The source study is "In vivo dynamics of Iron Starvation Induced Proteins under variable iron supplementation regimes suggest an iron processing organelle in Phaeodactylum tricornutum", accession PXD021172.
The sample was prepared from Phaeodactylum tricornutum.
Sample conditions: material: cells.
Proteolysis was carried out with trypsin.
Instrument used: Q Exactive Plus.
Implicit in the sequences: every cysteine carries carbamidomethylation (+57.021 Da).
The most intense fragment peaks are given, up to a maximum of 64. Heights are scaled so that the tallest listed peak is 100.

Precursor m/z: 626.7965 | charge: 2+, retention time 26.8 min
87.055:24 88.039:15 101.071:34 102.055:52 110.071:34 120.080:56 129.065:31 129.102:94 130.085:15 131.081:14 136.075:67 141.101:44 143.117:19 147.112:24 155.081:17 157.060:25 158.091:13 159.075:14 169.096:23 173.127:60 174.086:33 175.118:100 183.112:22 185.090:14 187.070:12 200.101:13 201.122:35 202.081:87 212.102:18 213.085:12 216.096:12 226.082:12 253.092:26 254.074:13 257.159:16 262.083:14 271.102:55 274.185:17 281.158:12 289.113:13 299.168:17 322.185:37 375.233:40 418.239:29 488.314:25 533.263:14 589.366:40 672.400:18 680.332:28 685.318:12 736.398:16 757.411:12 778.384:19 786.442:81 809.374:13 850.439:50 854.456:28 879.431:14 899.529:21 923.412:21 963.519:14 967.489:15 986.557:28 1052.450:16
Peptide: VTENEFDGSVR (almost certain)
Mods: none
Elemental formula: C52H81N15O21
Monoisotopic mass: 1251.5731 Da
Explained intensity: 29%
Source protein: Polynucleotide adenylyltransferase (PHATRDRAFT_49177, B7G9R1)
Residues: 647-657
Measured neutral mass: 1251.578 Da
Residues the ladder does not order: V1-T2, G8-S9
Assignments:
87.055: imm. N
88.039: imm. D
102.055: imm. E
120.080: imm. F
158.091: y1-NH3
173.127: a2
175.118: y1
183.112: b2-H2O
201.122: b2
257.159: y2-NH3
274.185: y2
418.239: y4
533.263: y5
680.332: y6
809.374: y7
923.412: y8
1052.450: y9